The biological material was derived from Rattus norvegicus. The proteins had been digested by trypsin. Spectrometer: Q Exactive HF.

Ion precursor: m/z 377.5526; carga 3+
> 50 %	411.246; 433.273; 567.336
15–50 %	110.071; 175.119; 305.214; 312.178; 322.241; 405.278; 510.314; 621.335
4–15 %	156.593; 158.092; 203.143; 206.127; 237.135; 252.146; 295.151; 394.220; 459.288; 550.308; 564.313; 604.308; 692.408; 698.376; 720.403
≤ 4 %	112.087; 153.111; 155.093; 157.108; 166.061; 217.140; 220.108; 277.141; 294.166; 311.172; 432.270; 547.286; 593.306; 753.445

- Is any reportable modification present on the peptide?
  Yes, record a TMTpro tag on the N-terminus.

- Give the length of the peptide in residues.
  Residues: 7.

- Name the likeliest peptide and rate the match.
  1. [TMTpro]-QMGVVHR - very high, 99%

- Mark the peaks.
  175.119 -> y1; 312.178 -> y2; 156.593 -> y2 2+; 411.246 -> y3; 206.127 -> y3 2+; 510.314 -> y4; 567.336 -> y5; 698.376 -> y6; 433.273 -> b1; 564.313 -> b2; 621.335 -> b3; 720.403 -> b4; 157.108 -> y1-H2O; 158.092 -> y1-NH3; 294.166 -> y2-H2O; 295.151 -> y2-NH3; 394.220 -> y3-NH3; 550.308 -> y5-NH3; 547.286 -> b2-NH3; 604.308 -> b3-NH3; 405.278 -> a1; 692.408 -> a4; 237.135 -> internal-VH; 110.071 -> H immonium; 112.087 -> R-NH3 immonium; 305.214 -> tag ion

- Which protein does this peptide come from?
  Calcium/calmodulin-dependent protein kinase type II subunit alpha (Camk2a, P11275), residues 128 to 134 (other genes whose proteins hold it: 2).

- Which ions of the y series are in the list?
  y1, y2, y3, y4, y5 and y6.

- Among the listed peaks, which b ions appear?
  b1, b2, b3 and b4.

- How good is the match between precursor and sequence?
  The error is +0.8 ppm, given a calculated m/z of 377.5523.